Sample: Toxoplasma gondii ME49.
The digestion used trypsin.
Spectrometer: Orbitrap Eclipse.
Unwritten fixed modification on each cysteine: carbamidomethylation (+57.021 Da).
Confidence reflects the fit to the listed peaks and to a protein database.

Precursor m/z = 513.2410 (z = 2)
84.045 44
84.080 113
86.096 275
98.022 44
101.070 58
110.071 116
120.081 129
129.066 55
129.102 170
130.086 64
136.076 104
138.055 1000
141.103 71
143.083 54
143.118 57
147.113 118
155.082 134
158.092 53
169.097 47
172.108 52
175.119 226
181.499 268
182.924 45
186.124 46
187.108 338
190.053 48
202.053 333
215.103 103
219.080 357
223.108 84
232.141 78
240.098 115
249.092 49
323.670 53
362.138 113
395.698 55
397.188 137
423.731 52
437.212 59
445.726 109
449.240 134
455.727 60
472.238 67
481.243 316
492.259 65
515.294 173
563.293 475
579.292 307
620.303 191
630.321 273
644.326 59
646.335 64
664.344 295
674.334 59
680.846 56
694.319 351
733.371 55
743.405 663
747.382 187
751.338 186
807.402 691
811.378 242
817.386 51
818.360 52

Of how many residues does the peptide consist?
A total of 9 residues.

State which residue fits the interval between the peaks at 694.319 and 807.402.
A residue mass of 113.084, that of leucine or isoleucine (L/I), matches the observed gap of 113.083.

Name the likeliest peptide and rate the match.
AM[+15.9949]LDSLM[+15.9949]GR (0.99)

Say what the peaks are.
86.096 immonium L/I
155.082 b2-64
158.092 y1-17
175.119 y1
219.080 b2
232.141 y2
481.243 precursor-64(2+)
492.259 y4
515.294 y5-64
579.292 y5
630.321 y6-64
694.319 y6
743.405 y7-64
807.402 y7